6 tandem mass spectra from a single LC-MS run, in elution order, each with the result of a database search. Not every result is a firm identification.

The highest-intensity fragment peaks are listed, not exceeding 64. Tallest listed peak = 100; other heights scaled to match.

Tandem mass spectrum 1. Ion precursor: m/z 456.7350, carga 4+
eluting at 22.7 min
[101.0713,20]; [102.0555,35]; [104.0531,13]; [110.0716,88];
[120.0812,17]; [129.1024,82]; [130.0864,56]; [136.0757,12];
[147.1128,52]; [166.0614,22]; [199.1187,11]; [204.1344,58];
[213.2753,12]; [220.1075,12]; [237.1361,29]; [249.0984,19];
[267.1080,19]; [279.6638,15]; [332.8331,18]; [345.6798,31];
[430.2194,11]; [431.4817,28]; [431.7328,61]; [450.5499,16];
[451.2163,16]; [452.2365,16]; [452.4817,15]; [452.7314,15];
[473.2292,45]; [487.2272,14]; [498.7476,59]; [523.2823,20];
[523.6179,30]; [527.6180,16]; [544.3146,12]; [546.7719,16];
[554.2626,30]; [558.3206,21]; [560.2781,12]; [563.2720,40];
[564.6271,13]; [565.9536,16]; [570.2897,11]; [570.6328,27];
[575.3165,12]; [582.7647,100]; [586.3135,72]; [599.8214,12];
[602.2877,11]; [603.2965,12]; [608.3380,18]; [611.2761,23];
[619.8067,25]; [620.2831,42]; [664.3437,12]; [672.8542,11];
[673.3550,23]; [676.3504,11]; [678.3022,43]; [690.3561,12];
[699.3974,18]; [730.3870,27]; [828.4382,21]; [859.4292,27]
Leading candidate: QRGMIIEHEGDRPASK
Confidence in the match: 99%
Other contenders: -
Peak annotations:
a1 101.0713
imm. E 102.0555
imm. M 104.0531
imm. H 110.0716
y1-H2O 129.1024
y1-NH3 130.0864
y1 147.1128
int. EH-H2O 249.0984
int. EH 267.1080
y9 3+ 332.8331
y8 2+ 430.2194
p-H2O 4+ 452.2365
p-NH3 4+ 452.4817
p-NH3 4+ isotope 452.7314
b4 473.2292
y9 2+ 498.7476
y10-H2O 2+ 554.2626
a5 558.3206
y10 2+ 563.2720
y15 3+ 565.9536
b5 586.3135
y11 2+ 619.8067
y6 673.3550
y12 2+ 676.3504
b6 699.3974
y7 730.3870
b7 828.4382
y8 859.4292

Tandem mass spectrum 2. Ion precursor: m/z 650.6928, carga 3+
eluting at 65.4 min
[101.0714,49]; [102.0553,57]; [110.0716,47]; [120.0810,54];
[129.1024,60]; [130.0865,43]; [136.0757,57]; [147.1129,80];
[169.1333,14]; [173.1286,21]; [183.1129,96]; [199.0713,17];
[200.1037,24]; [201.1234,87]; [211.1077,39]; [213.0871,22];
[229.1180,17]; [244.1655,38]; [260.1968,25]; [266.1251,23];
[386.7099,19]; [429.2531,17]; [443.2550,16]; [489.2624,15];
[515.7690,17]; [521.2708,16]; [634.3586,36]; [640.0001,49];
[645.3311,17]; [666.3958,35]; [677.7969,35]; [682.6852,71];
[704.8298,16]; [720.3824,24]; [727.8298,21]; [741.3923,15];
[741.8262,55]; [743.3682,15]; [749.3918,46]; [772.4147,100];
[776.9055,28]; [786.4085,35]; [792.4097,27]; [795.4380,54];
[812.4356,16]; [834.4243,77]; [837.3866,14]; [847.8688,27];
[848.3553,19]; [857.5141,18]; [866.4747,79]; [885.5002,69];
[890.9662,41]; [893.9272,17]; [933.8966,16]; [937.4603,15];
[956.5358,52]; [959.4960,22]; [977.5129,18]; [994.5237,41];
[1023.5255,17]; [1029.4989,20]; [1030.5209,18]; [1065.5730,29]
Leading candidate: VATRGLCAIAQAESLRYK
Confidence in the match: 90%
Other contenders: -
Peak annotations:
imm. Q 101.0714
imm. E 102.0553
y1-H2O 129.1024
y1-NH3 130.0865
imm. Y 136.0757
y1 147.1129
a3 244.1655
b8 2+ 386.7099
b9 2+ 443.2550
y8-NH3 2+ 489.2624
y5 666.3958
b8 772.4147
y6 795.4380
b16-NH3 2+ 812.4356
y7 866.4747
b9 885.5002
b10 956.5358
y8-NH3 977.5129
y9 1065.5730

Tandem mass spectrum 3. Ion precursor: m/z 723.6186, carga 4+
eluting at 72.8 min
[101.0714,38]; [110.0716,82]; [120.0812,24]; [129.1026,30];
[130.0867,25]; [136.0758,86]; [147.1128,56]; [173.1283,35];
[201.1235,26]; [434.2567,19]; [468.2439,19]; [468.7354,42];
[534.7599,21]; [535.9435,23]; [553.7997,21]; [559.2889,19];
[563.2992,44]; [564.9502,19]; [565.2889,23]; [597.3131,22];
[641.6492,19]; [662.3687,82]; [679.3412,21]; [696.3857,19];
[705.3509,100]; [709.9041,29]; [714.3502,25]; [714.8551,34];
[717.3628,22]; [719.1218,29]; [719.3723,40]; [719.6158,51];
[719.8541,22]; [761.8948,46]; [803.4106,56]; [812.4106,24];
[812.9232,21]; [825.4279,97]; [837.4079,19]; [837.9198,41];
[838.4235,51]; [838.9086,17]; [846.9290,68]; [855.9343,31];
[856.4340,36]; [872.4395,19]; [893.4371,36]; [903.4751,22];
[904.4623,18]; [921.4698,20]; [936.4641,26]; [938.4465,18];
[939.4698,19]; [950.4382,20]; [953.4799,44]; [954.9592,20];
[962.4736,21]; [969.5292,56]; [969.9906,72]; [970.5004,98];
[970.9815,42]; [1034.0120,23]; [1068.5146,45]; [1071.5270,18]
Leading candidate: LLRFQSSHHSTDITSLDQYVERMK
Confidence in the match: 99%
Other contenders: -
Peak annotations:
imm. Q 101.0714
imm. H 110.0716
imm. F 120.0812
y1-H2O 129.1026
y1-NH3 130.0867
imm. Y 136.0758
y1 147.1128
int. SL-CO 173.1283
int. SL 201.1235
y3 434.2567
y7-H2O 2+ 468.2439
y7-NH3 2+ 468.7354
y8 2+ 534.7599
b9 2+ 553.7997
y4 563.2992
b10 2+ 597.3131
y16 3+ 641.6492
y5 662.3687
b12 2+ 705.3509
p-H2O 4+ 719.1218
p-NH3 4+ 719.3723
b13 2+ 761.8948
b14-H2O 2+ 803.4106
b14 2+ 812.4106
y6 825.4279
b15-H2O 2+ 846.9290
b15 2+ 855.9343
b15 2+ isotope 856.4340
y15 2+ 893.4371
b16-H2O 2+ 903.4751
y7-NH3 936.4641
y7 953.4799
b8 969.5292
b17 2+ 969.9906
b17 2+ isotope 970.5004
b18 2+ 1034.0120
y8 1068.5146

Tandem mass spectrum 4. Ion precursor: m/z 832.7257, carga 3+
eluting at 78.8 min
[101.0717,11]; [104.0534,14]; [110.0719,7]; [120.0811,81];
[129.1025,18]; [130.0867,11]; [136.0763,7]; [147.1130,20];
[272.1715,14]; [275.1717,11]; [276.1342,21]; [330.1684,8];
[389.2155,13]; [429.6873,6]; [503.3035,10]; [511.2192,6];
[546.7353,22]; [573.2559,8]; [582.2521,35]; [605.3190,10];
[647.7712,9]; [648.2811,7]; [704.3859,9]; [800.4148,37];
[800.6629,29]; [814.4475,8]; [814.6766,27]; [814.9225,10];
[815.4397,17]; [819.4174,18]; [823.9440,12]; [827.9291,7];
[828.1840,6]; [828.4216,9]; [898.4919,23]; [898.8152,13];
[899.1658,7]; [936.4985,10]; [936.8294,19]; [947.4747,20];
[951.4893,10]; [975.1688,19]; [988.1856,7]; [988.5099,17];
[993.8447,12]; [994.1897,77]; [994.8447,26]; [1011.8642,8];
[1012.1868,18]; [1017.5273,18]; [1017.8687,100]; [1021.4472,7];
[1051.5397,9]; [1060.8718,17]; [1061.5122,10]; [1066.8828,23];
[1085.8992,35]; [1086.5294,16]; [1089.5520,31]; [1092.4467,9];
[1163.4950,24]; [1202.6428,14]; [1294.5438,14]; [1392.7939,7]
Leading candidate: ADRDESSPYAAMLAAQDVAQRCK
Confidence in the match: 99%
Other contenders: -
Peak annotations:
imm. Q 101.0717
imm. M 104.0534
y1-H2O 129.1025
y1-NH3 130.0867
imm. Y 136.0763
y1 147.1130
b8 2+ 429.6873
b9 2+ 511.2192
b10 2+ 546.7353
b11-H2O 2+ 573.2559
b11 2+ 582.2521
y5 605.3190
b12 2+ 647.7712
y6 704.3859
y7 819.4174
y8 947.4747
y10 1089.5520
b10 1092.4467
b11 1163.4950
y11 1202.6428
b12 1294.5438

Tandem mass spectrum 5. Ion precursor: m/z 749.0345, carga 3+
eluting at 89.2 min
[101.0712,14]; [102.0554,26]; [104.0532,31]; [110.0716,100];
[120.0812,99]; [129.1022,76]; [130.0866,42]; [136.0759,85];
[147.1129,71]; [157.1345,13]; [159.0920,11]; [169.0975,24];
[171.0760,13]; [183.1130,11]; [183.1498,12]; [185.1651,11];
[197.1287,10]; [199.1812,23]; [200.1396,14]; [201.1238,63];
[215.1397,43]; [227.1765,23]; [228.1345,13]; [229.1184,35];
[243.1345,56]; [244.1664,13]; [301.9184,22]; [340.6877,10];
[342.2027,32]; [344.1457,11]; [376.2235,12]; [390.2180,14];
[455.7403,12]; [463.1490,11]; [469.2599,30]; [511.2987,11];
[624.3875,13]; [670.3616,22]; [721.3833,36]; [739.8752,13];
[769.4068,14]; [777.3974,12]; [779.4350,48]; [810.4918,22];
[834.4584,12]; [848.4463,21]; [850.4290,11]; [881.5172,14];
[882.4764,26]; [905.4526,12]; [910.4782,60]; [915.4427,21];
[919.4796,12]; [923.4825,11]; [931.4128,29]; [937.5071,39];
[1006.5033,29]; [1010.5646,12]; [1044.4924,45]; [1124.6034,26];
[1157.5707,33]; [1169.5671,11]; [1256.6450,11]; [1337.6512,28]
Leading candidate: VEDM(ox)AELTCLNEASVLHNLK
Confidence in the match: 99%
Other contenders: -
Peak annotations:
imm. E 102.0554
imm. M 104.0532
imm. H 110.0716
y1-H2O 129.1022
y1-NH3 130.0866
y1 147.1129
a2 201.1238
b2 229.1184
b3 344.1457
int. EDM(ox)A 463.1490
y4 511.2987
y5 624.3875
y13 2+ 721.3833
y14-NH3 2+ 769.4068
y7 810.4918
y8 881.5172
y9 1010.5646
y10 1124.6034

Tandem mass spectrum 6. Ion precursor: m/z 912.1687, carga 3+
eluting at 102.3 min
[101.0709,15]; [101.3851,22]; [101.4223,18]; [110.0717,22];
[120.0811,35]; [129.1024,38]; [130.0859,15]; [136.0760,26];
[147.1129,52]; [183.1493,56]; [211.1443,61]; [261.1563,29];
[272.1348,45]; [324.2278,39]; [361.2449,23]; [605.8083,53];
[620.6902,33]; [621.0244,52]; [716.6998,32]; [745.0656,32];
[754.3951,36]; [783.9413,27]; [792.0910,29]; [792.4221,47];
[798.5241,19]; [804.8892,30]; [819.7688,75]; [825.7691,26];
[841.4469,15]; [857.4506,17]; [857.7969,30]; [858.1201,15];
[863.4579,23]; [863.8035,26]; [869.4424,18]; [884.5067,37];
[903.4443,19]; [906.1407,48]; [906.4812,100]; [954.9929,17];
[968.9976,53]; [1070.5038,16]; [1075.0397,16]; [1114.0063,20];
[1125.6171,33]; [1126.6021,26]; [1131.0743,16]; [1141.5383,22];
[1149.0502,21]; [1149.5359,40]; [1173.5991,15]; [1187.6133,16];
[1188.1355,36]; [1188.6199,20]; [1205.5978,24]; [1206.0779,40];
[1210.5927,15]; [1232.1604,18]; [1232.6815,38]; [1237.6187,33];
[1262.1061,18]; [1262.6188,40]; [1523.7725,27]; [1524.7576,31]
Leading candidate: RDPSEEIEILLRYGQHPNIITLK
Confidence in the match: 60%
Other contenders: -
Peak annotations:
imm. Q 101.0709
imm. H 110.0717
y1-H2O 129.1024
y1-NH3 130.0859
imm. Y 136.0760
y1 147.1129
b2 272.1348
y3 361.2449
y7 798.5241
p-NH3 3+ 906.4812
b16 2+ 968.9976
b19 2+ 1131.0743
b20 2+ 1187.6133
y21 2+ 1232.1604

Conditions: The analysed material came from Mus musculus. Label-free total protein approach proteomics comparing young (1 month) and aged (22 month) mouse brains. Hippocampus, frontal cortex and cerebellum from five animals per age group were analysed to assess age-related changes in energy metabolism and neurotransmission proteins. Sample details: strain: C57BL/10J; extract: SDS lysate, MED FASP LysC and trypsin digest. The digest was prepared with trypsin. Spectra from Q Exactive HF, fragmentation method HCD.